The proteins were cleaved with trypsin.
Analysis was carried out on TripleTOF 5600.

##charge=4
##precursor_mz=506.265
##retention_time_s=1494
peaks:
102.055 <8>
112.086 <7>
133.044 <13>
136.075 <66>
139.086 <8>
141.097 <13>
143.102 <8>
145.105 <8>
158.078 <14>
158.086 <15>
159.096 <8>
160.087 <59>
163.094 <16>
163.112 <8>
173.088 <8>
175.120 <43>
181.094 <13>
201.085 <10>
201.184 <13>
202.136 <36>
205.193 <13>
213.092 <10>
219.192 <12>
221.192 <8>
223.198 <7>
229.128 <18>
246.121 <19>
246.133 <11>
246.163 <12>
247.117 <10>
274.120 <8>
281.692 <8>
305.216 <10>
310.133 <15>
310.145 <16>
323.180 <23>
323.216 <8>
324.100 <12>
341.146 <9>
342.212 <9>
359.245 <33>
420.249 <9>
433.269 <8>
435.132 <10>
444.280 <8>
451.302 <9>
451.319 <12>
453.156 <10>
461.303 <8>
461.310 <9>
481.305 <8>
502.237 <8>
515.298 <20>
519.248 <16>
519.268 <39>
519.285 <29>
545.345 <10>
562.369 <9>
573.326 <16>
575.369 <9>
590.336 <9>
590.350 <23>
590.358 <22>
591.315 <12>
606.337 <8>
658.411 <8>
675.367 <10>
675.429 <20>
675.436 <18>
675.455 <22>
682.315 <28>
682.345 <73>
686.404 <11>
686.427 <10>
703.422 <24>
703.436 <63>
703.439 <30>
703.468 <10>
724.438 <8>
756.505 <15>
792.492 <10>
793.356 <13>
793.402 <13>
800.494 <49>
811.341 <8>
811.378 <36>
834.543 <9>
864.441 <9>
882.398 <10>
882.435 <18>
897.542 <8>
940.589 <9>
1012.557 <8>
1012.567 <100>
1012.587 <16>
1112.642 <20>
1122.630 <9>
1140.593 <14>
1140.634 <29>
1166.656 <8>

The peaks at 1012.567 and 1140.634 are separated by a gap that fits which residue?
The gap is 128.067, which matches glutamine (Q), residue mass 128.059.

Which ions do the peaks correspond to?
y1+ +R at 175.120 | y3+ +IA at 359.245 | y4+ +C[Carbamidomethyl] at 519.268 | y5+ +Y at 682.345 | y6+ +E at 811.378 | y7+ +A at 882.398 | b1+ +[iTRAQ8plex]-R at 461.310 | b2+ +E at 590.358 | b3+ +L at 703.439 | b4+ +P at 800.494 | b5+ +P at 897.542 | b6+ +D at 1012.567 | b7+ +Q at 1140.634 | b8++ +A at 606.337 | y2-NH3+ at 229.128 | y3-NH3+ at 342.212 | y4-NH3+ at 502.237 | y6-H2O+ at 793.356 | b2-NH3+ at 573.326 | b3-NH3+ at 686.404 | b7-H2O+ at 1122.630 | a2+ at 562.369 | a3+ at 675.436 | a7+ at 1112.642 | int. PDQ at 341.146 | imm(E) at 102.055 | imm(R-NH3) at 112.086 | imm(C(cam)) at 133.044 | imm(Y) at 136.075

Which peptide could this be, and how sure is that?
[iTRAQ8plex]-RELPPDQAEYC[Carbamidomethyl]IAR
Posterior probability: 99%
Also possible: none found

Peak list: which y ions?
y1, y3, y4, y5, y6 and y7.

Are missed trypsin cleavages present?
The chain stayed uncut after R1, which makes 1.

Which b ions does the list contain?
b1, b2, b3, b4, b5, b6, b7 and b8.

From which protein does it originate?
Actinin alpha 4 (ACTN4, A0ABI8AA22), residues 982 to 995 (other genes whose proteins hold it: 1).